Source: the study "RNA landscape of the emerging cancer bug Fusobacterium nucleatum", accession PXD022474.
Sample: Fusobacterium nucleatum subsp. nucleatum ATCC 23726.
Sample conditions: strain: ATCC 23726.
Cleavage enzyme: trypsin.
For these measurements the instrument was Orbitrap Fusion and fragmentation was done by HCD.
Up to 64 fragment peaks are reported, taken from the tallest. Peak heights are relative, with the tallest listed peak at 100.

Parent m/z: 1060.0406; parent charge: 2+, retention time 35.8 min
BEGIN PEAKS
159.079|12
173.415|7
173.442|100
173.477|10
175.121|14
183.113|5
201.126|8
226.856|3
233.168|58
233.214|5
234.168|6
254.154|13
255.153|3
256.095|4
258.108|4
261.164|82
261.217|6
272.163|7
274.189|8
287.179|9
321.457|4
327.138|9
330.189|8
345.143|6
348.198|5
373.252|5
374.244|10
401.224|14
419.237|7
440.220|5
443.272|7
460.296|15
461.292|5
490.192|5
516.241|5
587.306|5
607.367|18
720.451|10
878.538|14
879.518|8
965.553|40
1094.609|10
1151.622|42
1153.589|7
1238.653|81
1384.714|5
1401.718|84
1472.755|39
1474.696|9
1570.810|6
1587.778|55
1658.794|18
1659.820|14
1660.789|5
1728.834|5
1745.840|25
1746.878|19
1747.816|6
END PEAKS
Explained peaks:
175.121,y1 +R
274.189,y2 +V
373.252,y3 +V
460.296,y4 +S
607.367,y5 +F
720.451,y6 +I
965.553,y9 +SGT
1094.609,y10 +E
1151.622,y11 +G
1238.653,y12 +S
1401.718,y13 +Y
1472.755,y14 +A
1587.778,y15 +N[Deamidated]
1658.794,y16 +A
1745.840,y17 +S
261.164,b2 +LF
374.244,b3 +I
1659.820,b16
1384.714,y13-NH3
443.272,b4-H2O
1728.834,b17-H2O
233.168,a2
159.079,SA internal
183.113,IS-H2O internal
201.126,IS internal
254.154,ISA-H2O internal
272.163,ISA internal
345.143,SAN[Deamidated]A internal
348.198,FIS internal
419.237,FISA internal
Proposed peptide: LFISAN[Deamidated]AYSGESGTIFSVVR
Reliability: confident
Competing matches: nothing close
Modifications: deamidation on N6; Chemical formula: C96H147N23O31; Calculated mass: 2118.0633 Da; Matched intensity: 71%; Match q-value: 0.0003; Taxon: Fusobacterium nucleatum; Neutral mass: 2118.067 Da; Stretches of unproven order: L1-F2, S12-T14